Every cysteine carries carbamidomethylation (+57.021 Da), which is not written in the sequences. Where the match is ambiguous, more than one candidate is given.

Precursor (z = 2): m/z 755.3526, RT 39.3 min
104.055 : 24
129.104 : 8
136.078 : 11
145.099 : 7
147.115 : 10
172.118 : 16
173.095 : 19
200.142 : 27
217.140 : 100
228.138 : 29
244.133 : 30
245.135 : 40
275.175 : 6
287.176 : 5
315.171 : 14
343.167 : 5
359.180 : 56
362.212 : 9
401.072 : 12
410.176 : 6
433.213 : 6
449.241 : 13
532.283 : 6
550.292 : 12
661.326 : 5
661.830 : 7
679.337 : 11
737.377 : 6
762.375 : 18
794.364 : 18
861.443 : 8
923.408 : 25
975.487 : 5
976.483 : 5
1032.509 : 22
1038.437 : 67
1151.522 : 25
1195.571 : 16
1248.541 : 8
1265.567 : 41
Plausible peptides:
#1 MLNLDEDETSSQK 99%
Elemental formula: C60H100N16O27S; Precursor mass error: +16.0 ppm
Fragment ions:
m/z 104.055: immonium M
m/z 129.104: y(1)-H2O+
m/z 147.115: y(1)+
m/z 200.142: internal LN-CO
m/z 217.140: a(2)+
m/z 228.138: internal LN
m/z 245.135: b(2)+
m/z 275.175: y(2)+
m/z 343.167: internal NLD
m/z 359.180: b(3)+
m/z 362.212: y(3)+
m/z 449.241: y(4)+
m/z 532.283: y(5)-H2O+
m/z 550.292: y(5)+
m/z 661.326: y(6)-H2O+
m/z 679.337: y(6)+
m/z 794.364: y(7)+
m/z 923.408: y(8)+
m/z 1038.437: y(9)+
m/z 1151.522: y(10)+
m/z 1248.541: y(11)-NH3+
m/z 1265.567: y(11)+
Looks chimeric with: TAAAYGNVTEVEER, charge 2, m/z 755.38; its peaks: b(2)+ 173.095, b(3)+ 244.133, b(4)+ 315.171, y(3)+ 433.213, y(6)+ 762.375, y(7)+ 861.443, y(8)+ 975.487, y(9)+ 1032.509, y(10)+ 1195.571

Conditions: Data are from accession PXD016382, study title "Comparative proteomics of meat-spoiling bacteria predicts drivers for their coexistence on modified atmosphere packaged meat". Cleaved with trypsin. Spectra were acquired by HCD fragmentation; the instrument was Q Exactive HF-X.